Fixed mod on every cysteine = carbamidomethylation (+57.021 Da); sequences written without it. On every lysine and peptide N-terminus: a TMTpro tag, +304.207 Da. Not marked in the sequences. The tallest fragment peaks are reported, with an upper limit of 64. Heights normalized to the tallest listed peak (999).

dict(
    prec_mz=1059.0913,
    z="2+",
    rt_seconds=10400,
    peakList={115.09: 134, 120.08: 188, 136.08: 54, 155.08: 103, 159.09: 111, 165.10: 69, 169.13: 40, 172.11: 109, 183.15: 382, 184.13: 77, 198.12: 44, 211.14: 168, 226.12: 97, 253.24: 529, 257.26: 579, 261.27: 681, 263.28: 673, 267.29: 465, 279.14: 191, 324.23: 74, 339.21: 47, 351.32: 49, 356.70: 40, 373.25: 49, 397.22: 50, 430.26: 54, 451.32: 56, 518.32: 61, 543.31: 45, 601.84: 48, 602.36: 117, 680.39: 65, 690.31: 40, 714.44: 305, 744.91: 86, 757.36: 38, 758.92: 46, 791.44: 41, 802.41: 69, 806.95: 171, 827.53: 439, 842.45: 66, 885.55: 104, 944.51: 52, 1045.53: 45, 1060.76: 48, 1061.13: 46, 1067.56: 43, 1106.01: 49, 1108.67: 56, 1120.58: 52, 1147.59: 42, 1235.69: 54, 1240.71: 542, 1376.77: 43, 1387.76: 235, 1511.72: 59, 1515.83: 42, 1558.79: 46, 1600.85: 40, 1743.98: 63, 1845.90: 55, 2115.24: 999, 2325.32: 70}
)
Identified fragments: 279.14 -> y2, 602.36 -> y5, 518.32 -> b2, 714.44 -> b4, 827.53 -> b5, 1240.71 -> b9, 1387.76 -> b10, 1515.83 -> b11, 324.23 -> internal-PIL, 120.08 -> immonium F, 136.08 -> immonium Y
Best match: VNPVLGPQMFQPILPY - 0.75
Observed mass: 2116.168 Da

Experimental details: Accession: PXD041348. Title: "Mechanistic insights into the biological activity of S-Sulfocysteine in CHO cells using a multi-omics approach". Sample from Cricetulus griseus. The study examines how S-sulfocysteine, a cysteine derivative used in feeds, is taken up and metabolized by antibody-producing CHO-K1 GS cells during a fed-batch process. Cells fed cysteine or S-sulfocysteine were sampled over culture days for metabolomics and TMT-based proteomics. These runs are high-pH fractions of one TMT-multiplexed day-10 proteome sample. Sample details: run type: fraction series; strain: CHO-K1 GS; material: cells; extract: tryptic peptides, high pH reversed-phase fraction; fraction: fraction 4. Peptides were generated by digestion with trypsin. Acquired on timsTOF Pro.